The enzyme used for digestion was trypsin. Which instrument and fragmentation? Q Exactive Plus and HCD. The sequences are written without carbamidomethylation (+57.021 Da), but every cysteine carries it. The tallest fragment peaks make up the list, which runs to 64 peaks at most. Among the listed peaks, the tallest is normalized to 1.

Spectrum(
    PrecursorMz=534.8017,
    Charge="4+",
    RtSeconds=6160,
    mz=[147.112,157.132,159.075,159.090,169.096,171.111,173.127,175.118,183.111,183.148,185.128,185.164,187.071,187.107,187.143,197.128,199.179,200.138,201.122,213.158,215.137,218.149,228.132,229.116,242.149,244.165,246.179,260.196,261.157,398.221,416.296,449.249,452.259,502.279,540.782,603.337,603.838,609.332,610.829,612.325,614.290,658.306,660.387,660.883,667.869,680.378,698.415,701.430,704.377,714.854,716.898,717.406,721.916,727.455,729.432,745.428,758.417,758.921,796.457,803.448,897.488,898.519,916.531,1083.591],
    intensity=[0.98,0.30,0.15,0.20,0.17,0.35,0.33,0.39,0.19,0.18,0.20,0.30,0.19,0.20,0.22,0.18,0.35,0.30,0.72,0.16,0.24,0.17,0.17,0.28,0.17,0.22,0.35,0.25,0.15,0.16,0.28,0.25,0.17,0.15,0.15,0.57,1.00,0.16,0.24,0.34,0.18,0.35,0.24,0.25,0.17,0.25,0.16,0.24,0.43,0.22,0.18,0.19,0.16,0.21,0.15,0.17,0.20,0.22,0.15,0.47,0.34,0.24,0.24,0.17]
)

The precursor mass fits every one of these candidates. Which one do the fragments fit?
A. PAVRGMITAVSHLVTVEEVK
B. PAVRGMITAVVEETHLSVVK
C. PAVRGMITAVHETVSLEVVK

A. Compare the matched b and y ions: 14 for A, 8 for B and 9 for C.

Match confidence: 99%
Annotation: 147.112 -> y1, 603.337 -> y5, 803.448 -> y7, 704.377 -> y6, 246.179 -> y2, 612.325 -> b6, 897.488 -> b9, 680.378 -> y19+++, 449.249 -> b9++, 916.531 -> y8, 898.519 -> y8-H2O, 610.829 -> b12++, 758.921 -> b15-NH3++, 758.417 -> b15-H2O++, 717.406 -> b14++ 13C, 716.898 -> b14++, 1083.591 -> b11, 169.096 -> b2